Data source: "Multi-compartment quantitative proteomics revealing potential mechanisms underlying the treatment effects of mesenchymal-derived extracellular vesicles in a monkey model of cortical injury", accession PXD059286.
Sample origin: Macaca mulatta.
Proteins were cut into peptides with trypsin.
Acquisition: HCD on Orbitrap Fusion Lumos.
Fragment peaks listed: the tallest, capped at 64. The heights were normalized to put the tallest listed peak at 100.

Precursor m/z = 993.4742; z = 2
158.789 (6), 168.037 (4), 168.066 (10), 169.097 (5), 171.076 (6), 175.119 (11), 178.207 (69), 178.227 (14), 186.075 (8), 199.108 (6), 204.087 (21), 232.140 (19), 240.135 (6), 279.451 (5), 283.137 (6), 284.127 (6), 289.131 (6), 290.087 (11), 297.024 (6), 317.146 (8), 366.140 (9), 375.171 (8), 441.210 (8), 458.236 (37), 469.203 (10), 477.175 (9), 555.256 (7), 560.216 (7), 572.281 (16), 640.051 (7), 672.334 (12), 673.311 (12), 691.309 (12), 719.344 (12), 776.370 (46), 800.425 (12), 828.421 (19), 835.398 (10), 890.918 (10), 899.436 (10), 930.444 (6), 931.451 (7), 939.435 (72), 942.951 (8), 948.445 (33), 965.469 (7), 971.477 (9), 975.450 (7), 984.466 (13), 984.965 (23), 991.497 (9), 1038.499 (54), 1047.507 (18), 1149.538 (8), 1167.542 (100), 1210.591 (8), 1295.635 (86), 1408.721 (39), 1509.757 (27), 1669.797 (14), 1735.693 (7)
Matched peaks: 175.119 -> y1 | 232.140 -> y2 | 458.236 -> y4 | 572.281 -> y5 | 719.344 -> y6 | 776.370 -> y7 | 939.435 -> y8 | 1038.499 -> y9 | 1167.542 -> y10 | 1295.635 -> y11 | 1408.721 -> y12 | 1509.757 -> y13 | 1669.797 -> y14 | 835.398 -> y14²⁺ | 899.436 -> y15²⁺ | 942.951 -> y16²⁺ | 317.146 -> b3 | 477.175 -> b4 | 691.309 -> b6 | 948.445 -> b8 | 1047.507 -> b9 | 1210.591 -> b10 | 441.210 -> y4-NH3 | 555.256 -> y5-NH3 | 1149.538 -> y10-H2O | 890.918 -> y15-NH3²⁺ | 171.076 -> b2-H2O | 560.216 -> b5-H2O | 930.444 -> b8-H2O | 984.466 -> p-H2O²⁺ | 984.965 -> p-NH3²⁺ | 375.171 -> int(C[+57.0215]TL) | 931.451 -> b8-H2O iso1
Match: TSQC[+57.0215]TLKEVYGFNPEGR
Reliability: 0.99
Could also be: n/a
Modified residues: carbamidomethylation on C4
Calculated monoisotopic mass: 1984.9313 Da
Bond coverage: 15 of 16
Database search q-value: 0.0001